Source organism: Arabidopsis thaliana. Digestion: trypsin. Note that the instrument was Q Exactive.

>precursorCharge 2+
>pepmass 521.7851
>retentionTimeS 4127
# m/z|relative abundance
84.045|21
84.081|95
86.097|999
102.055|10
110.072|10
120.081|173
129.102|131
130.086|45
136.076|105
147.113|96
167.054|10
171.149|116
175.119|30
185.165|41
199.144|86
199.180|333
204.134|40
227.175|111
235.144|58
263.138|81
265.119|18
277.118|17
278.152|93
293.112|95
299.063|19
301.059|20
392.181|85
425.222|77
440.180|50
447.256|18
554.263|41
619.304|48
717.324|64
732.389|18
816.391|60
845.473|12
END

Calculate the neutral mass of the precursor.
1041.556 Da [(m/z − 1.00728) × 2].

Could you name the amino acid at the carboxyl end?
Lysine (K)

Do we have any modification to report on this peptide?
No, nothing to report.

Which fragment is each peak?
y1 = 147.113, y2 = 278.152, y3 = 425.222, y4 = 554.263, y5 = 717.324, y6 = 816.391, b2 = 227.175, y1-H2O = 129.102, y1-NH3 = 130.086, a2 = 199.180, int(VY-CO) = 235.144, int(VY) = 263.138, int(YE-CO) = 265.119, int(EF) = 277.118, int(YE) = 293.112, int(VYE) = 392.181, int(YEF) = 440.180, immonium E-H2O = 84.045, immonium K-NH3 = 84.081, immonium L/I = 86.097, immonium E = 102.055, immonium F = 120.081, immonium Y = 136.076

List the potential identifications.
LLVYEFMK - 99%
Looks chimeric with: VVLIGDSGVGK, charge 2, m/z 522.31; its peaks: b2 = 199.144, y2 = 204.134, y5 = 447.256, y7 = 619.304, y8 = 732.389, y9 = 845.473